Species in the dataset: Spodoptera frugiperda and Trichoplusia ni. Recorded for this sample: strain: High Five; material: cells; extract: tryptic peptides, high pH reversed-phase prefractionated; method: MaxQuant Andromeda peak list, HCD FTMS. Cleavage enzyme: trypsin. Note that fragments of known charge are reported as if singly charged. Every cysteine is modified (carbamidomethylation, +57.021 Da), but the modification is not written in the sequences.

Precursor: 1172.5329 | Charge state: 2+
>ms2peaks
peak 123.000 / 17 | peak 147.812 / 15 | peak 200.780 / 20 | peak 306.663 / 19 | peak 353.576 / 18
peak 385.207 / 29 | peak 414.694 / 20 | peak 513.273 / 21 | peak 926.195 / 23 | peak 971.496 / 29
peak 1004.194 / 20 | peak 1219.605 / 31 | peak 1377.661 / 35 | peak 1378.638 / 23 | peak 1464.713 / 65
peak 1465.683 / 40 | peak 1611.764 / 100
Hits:
* DSTDSNIFSSATFTHLEQSEK | 0.90
Molecular formula: C99H150N26O40; Mass error: +0.4 ppm; Explained intensity: 49%; Cleavages seen: 5 of 20; Neutral mass: 2343.051 Da
What each peak is: 971.50 y8, 1219.61 y10 +TF, 1377.66 y12 +SA, 1464.71 y13 +S, 1611.76 y14 +F